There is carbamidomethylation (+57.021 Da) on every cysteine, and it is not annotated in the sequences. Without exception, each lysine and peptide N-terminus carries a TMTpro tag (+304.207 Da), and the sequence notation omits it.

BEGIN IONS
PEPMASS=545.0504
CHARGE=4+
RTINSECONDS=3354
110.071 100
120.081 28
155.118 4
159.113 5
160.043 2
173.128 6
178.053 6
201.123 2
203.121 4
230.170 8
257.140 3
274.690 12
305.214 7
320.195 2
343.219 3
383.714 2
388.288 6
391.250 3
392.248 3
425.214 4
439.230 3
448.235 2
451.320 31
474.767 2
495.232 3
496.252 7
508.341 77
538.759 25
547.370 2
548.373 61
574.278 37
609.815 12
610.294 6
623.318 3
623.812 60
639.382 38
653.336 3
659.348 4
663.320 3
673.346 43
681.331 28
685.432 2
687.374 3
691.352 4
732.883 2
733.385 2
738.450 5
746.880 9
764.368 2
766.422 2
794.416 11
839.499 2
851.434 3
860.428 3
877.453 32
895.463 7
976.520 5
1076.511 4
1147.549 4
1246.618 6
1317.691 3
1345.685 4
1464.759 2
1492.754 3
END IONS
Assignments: imm(H) 110.07, imm(F) 120.08, y2^2 274.69, whole tag 305.21, y3^2 343.22, y1 451.32, b6^2 538.76, y2 548.37, b7^2 574.28, b8^2 623.81, b9^2 673.35, y3 685.43, b3-NH3 687.37, b10^2 746.88, y11^2 794.42, b6 1076.51, b7 1147.55, b8 1246.62, a9 1317.69, b9 1345.69, a10 1464.76, b10 1492.75
Likeliest peptide: RENPCDAVVFHPK (firm, 99%)
Modified residues: only the fixed ones; Precursor error: +0.8 ppm; Share of listed intensity explained: 59%; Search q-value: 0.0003; Neutral mass: 2176.172 Da; Residues whose order the peaks leave open: R1-E2, N3-D6

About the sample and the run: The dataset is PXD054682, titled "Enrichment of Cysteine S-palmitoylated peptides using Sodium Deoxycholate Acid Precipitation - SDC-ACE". The study's record names Acyrthosiphon pisum and Mus musculus. Conditions of this sample: material: tissue membrane protein fraction (pooled TMT mix of six tissues); tmt channels: kidney, heart, brain, liver, brown adipose tissue, white adipose tissue (2 replicates each), tissue mixture; extract: SDC-ACE enriched de-palmitoylated peptides; method: TMTpro labelling, high pH RP fractionation, Orbitrap Exploris 480, HCD; fraction: high pH fraction 05. Enzyme used for proteolysis: trypsin. Method used for fragmentation: HCD.